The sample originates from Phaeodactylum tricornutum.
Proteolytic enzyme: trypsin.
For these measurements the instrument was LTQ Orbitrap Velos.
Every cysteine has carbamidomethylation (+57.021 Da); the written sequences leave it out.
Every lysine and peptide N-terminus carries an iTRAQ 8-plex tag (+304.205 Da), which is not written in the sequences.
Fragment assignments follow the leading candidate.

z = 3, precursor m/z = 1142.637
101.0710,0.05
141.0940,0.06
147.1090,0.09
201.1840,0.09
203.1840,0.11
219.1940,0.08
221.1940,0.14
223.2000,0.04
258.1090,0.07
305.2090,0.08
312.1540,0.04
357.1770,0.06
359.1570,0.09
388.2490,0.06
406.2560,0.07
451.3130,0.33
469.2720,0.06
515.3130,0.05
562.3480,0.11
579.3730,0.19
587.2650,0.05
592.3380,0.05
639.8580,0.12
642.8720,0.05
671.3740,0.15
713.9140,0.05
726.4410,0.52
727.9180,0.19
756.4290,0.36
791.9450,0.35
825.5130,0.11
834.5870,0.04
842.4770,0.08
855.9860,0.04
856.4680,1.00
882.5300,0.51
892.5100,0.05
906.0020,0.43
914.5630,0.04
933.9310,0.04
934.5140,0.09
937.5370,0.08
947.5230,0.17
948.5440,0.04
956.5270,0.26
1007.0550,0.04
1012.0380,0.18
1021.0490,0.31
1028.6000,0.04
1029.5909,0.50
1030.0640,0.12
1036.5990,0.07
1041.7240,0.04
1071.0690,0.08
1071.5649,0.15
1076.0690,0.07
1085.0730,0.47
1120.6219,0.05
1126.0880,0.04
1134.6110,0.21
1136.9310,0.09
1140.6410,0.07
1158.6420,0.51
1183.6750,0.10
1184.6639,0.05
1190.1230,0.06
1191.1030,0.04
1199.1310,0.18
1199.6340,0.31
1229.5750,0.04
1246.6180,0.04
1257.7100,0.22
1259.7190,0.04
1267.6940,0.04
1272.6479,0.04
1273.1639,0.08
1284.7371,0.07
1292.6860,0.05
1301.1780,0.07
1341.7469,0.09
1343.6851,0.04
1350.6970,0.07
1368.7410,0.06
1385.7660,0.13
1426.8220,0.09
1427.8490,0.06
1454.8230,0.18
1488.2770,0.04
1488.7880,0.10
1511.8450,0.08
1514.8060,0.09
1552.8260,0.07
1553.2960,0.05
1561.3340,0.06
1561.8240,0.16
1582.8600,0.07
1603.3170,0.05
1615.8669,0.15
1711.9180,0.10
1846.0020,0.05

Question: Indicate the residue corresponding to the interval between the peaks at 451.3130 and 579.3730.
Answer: The observed gap, 128.0600, agrees with the residue mass of glutamine (Q), 128.0586.

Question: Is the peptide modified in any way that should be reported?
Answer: Modifications to report: none.

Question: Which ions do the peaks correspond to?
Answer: 451.3130 -> y1 | 579.3730 -> y2 | 726.4410 -> y3 | 825.5130 -> y4 | 882.5300 -> y5 | 1029.5909 -> y6 | 515.3130 -> y6²⁺ | 1158.6420 -> y7 | 1257.7100 -> y8 | 1385.7660 -> y9 | 1514.8060 -> y10 | 1615.8669 -> y11 | 1071.5649 -> y17²⁺ | 406.2560 -> b1 | 937.5370 -> b5 | 469.2720 -> b5²⁺ | 1036.5990 -> b6 | 1183.6750 -> b7 | 592.3380 -> b7²⁺ | 1284.7371 -> b8 | 642.8720 -> b8²⁺ | 1341.7469 -> b9 | 671.3740 -> b9²⁺ | 1454.8230 -> b10 | 727.9180 -> b10²⁺ | 1511.8450 -> b11 | 756.4290 -> b11²⁺ | 1582.8600 -> b12 | 791.9450 -> b12²⁺ | 1711.9180 -> b13 | 856.4680 -> b13²⁺ | 906.0020 -> b14²⁺ | 956.5270 -> b15²⁺ | 1021.0490 -> b16²⁺ | 1085.0730 -> b17²⁺ | 1134.6110 -> b18²⁺ | 1199.1310 -> b19²⁺ | 1272.6479 -> b20²⁺ | 1301.1780 -> b21²⁺ | 1350.6970 -> b22²⁺ | 1488.2770 -> b24²⁺ | 562.3480 -> y2-NH3 | 1140.6410 -> y7-H2O | 1368.7410 -> y9-NH3 | 1267.6940 -> b8-NH3 | 947.5230 -> b15-H2O²⁺ | 1012.0380 -> b16-H2O²⁺ | 1076.0690 -> b17-H2O²⁺ | 1126.0880 -> b18-NH3²⁺ | 1190.1230 -> b19-H2O²⁺ | 1426.8220 -> a10 | 1136.9310 -> precursor-NH3³⁺ | 258.1090 -> EQ internal | 357.1770 -> EQV internal | 359.1570 -> TEQ internal | 101.0710 -> imm Q | 305.2090 -> whole tag | 1199.6340 -> b19²⁺+i | 1488.7880 -> b24²⁺+i

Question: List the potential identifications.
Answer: TIFRDVFTGIGAEVTEQVEFGVFQK
How sure: fairly high, 90%